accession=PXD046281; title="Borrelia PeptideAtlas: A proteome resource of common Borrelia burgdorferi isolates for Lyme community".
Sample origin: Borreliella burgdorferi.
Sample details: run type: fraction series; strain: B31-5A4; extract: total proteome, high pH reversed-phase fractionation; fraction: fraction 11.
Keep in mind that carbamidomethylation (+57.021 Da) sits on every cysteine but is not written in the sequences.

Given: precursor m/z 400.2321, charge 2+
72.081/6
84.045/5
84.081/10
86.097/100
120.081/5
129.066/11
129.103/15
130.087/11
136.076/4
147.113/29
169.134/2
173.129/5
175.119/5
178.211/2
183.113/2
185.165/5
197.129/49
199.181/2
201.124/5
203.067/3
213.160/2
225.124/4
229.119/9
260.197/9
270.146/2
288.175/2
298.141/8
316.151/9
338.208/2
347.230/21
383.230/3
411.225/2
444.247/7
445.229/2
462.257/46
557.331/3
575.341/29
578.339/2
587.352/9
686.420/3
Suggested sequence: [Gln->pyro-Glu]-QLLN[Deamidated]SLK
Posterior probability: 0.99
Could also be: none in contention
Modifications: cyclisation to pyroglutamate on the N-terminus and deamidation on N4 | Theoretical neutral mass: 798.4487 Da | Precursor mass error: +1.2 ppm | Matched intensity: 86% | Bonds covered: 5 of 6 | Observed mass: 798.450 Da
Interpreted peaks:
84.045,a1
84.081,Imm-K-17
86.097,Imm-L/I
129.103,y1-18
130.087,y1-17
147.113,y1
173.129,internal SL-28
183.113,internal SL-18
197.129,a2
201.124,internal SL
203.067,internal N[Deamidated]S
225.124,b2
229.119,internal LN[Deamidated]
260.197,y2
288.175,y5^2
298.141,internal LN[Deamidated]S-18
316.151,internal LN[Deamidated]S
338.208,b3
347.230,y3
444.247,y4-18
445.229,y4-17
462.257,y4
557.331,y5-18
575.341,y5